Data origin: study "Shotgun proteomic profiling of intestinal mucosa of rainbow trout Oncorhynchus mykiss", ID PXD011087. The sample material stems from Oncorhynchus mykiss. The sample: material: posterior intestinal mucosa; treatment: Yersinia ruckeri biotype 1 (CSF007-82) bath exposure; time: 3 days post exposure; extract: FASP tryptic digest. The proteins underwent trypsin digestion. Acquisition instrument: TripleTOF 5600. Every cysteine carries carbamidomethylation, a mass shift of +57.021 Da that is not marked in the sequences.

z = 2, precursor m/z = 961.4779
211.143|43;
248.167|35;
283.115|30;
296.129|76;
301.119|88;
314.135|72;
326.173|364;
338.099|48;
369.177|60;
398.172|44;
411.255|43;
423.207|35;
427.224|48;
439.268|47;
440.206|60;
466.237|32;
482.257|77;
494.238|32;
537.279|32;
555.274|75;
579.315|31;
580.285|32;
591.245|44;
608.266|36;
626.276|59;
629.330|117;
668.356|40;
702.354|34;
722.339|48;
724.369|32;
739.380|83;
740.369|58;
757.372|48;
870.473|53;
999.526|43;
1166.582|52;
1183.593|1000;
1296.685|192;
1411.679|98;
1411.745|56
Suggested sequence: ADNPLDLPSEIQFSFTK, 99%
PTMs: none | Molecular formula: C87H132N20O29 | Theoretical neutral mass: 1920.9469 Da | Mass error: -2.9 ppm | Backbone bonds with an ion: 8 of 16 | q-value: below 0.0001 | Observed mass: 1920.941 Da
Matched peaks:
211.143|43 internal PL;
248.167|35 unassigned;
283.115|30 unassigned;
296.129|76 unassigned;
301.119|88 b(3);
314.135|72 internal PSE;
326.173|364 internal PLD;
338.099|48 unassigned;
369.177|60 unassigned;
398.172|44 b(4);
411.255|43 unassigned;
423.207|35 unassigned;
427.224|48 unassigned;
439.268|47 unassigned;
440.206|60 unassigned;
466.237|32 unassigned;
482.257|77 y(4);
494.238|32 unassigned;
537.279|32 unassigned;
555.274|75 internal PSEIQ;
579.315|31 unassigned;
580.285|32 unassigned;
591.245|44 unassigned;
608.266|36 b(6)-18;
626.276|59 b(6);
629.330|117 y(5);
668.356|40 unassigned;
702.354|34 unassigned;
722.339|48 b(7)-17;
724.369|32 unassigned;
739.380|83 y(6)-18;
740.369|58 y(6)-17;
757.372|48 unassigned;
870.473|53 y(7);
999.526|43 y(8);
1166.582|52 y(10)-17;
1183.593|1000 y(10);
1296.685|192 y(11);
1411.679|98 unassigned;
1411.745|56 unassigned